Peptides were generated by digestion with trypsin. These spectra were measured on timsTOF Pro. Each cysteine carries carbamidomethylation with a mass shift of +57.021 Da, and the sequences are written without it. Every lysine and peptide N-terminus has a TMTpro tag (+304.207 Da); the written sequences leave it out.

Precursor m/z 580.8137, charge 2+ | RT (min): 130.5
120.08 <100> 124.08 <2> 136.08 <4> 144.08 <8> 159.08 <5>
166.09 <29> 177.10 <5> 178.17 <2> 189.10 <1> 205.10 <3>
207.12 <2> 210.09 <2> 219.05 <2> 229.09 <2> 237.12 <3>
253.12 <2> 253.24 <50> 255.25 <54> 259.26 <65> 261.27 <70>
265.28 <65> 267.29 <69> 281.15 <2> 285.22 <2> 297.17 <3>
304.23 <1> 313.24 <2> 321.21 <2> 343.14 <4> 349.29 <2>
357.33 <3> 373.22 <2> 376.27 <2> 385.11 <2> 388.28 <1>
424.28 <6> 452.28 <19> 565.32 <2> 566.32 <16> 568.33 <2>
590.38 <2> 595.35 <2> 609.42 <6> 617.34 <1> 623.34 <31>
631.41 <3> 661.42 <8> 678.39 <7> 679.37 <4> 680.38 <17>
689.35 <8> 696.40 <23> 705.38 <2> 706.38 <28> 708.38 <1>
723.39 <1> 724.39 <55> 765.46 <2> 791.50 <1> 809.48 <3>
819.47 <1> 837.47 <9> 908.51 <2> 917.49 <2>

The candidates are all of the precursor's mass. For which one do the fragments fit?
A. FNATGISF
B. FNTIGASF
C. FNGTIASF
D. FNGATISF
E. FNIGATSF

Which one? C, FNGTIASF.

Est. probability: 99%
Peak identities: 120.08 (immonium F), 166.09 (y1), 253.12 (y2), 424.28 (a1), 452.28 (b1), 566.32 (b2), 595.35 (a3), 623.34 (b3), 696.40 (a4), 706.38 (b4-H2O), 724.39 (b4), 809.48 (a5), 819.47 (b5-H2O), 837.47 (b5), 908.51 (b6)